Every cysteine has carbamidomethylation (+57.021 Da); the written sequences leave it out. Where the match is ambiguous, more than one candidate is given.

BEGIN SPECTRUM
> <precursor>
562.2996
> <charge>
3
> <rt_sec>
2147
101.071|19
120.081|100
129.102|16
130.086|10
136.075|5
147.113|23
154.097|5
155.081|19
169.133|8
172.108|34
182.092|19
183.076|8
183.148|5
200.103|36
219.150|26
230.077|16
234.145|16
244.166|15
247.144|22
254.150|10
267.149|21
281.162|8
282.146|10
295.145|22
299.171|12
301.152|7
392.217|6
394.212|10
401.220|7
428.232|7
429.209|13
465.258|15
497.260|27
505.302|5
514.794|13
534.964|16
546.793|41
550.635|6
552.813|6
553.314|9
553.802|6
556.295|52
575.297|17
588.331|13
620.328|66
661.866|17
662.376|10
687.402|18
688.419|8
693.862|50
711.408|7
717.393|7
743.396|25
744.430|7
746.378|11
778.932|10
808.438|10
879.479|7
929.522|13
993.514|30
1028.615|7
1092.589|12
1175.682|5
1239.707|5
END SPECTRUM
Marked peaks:
147.113  y1
234.145  y2
808.438  y7
993.514  y9
497.260  y9^2
1092.589  y10
546.793  y10^2
620.328  y11^2
693.862  y12^2
743.396  y13^2
200.103  b2
299.171  b3
129.102  y1-H2O
130.086  y1-NH3
465.258  y9-CH4SO^2
514.794  y10-CH4SO^2
588.331  y11-CH4SO^2
661.866  y12-CH4SO^2
182.092  b2-H2O
183.076  b2-NH3
281.162  b3-H2O
282.146  b3-NH3
428.232  b4-H2O
429.209  b4-NH3
575.297  b5-H2O
101.071  a1
172.108  a2
556.295  precursor-H2O^3
219.150  internal-VF-CO
247.144  internal-VF
267.149  internal-FF-CO
295.145  internal-FF
394.212  internal-VFF
120.081  imm F
Likeliest peptide: QAVFFVGQSARM[Oxidation]ISK
Confidence: 0.99
Molecular formula: C75H121N21O21S
Monoisotopic mass: 1683.8767 Da
Mass error: +0.2 ppm
Matched intensity: 75%
Backbone bonds with an ion: 8 of 14
Protein: Structural maintenance of chromosomes flexible hinge domain-containing protein 1 (SMCHD1, A6NHR9)
Location: 241-255
Species: Homo sapiens
Measured neutral mass: 1683.877 Da
Order not shown by the fragments: Q1-A2, G7-Q8, S9-I13

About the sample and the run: Sample: Homo sapiens. Peptides were produced with trypsin as the protease. Fragmented by HCD.